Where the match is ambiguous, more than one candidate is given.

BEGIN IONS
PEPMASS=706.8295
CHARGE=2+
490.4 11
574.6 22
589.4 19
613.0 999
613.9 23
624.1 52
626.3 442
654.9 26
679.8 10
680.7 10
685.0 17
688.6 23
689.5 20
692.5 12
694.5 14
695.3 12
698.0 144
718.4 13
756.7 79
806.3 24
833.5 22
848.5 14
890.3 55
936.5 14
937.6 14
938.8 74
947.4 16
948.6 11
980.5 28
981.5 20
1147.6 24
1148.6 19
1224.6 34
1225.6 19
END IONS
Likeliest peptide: STPFFDFFNYK
Estimated confidence: probable, 90%
Modifications: none; Calculated monoisotopic mass: 1411.6449 Da; Error: -0.3 ppm; Explained intensity: 54%; Backbone bonds with an ion: 3 of 10; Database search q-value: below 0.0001; Protein: Glycosyl transferase CAP10 domain-containing protein (A0A8W8JUZ7); Location: 362-372
Peak assignments: 613.0 (y9(2+)); 698.0 (p-18(2+)); 1224.6 (y9); 980.5 (y7); 833.5 (y6); 981.5 (y7 M+1); 1225.6 (y9 M+1)

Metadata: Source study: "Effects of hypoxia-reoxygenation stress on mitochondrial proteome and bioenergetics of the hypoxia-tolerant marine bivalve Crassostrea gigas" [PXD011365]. Sample source (organism): Magallana gigas. The peptides come from proteins digested with trypsin. Fragment masses are of low resolution, good to about 0.5 m/z.